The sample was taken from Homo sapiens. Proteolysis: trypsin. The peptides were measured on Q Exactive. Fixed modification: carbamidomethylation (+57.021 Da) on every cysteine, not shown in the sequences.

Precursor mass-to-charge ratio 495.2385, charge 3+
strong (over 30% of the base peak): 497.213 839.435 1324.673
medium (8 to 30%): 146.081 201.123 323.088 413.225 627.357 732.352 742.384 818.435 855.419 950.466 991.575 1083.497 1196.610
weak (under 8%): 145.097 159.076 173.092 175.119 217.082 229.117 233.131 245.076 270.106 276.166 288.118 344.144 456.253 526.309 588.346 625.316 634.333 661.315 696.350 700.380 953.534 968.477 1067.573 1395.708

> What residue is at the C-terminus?
R, arginine.

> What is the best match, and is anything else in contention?
1) ATDLDEPDTLHTR	0.99

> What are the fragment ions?
a2 at 145.097 | b2 at 173.092 | y1 at 175.119 | b3-H2O at 270.106 | y2 at 276.166 | b3 at 288.118 | internal DLD at 344.144 | y3 at 413.225 | y4 at 526.309 | y5 at 627.357 | y6 at 742.384 | y7 at 839.435 | y8-H2O at 950.466 | y8 at 968.477 | y9 at 1083.497

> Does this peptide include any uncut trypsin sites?
No site was missed.